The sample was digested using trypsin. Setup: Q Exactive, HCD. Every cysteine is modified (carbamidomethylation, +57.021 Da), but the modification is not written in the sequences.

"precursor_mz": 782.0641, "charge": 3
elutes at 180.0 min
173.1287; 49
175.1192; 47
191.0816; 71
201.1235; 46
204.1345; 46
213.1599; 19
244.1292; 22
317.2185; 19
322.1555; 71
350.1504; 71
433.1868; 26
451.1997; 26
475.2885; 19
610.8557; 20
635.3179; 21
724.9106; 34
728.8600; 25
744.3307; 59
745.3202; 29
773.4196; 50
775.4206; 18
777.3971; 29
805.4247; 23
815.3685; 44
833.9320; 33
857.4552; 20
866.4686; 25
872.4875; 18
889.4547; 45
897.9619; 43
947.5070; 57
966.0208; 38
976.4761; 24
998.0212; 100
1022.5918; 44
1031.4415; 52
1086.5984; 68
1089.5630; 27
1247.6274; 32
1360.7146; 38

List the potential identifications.
YWTVQLNDTHPAIAVAELM(ox)R
Assignment confidence: near certain

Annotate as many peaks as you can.
998.02 = y18++ | 350.15 = b2 | 322.16 = y2 | 1086.60 = y10 | 947.51 = y17++ | 173.13 = internal TV-CO | 175.12 = y1 | 201.12 = internal TV | 889.45 = y16-NH3++ | 897.96 = y16++ | 966.02 = y18-CH4SO++ | 833.93 = y15++ | 777.40 = y14++ | 451.20 = b3 | 433.19 = b3-H2O | 805.42 = y7 | 635.32 = y5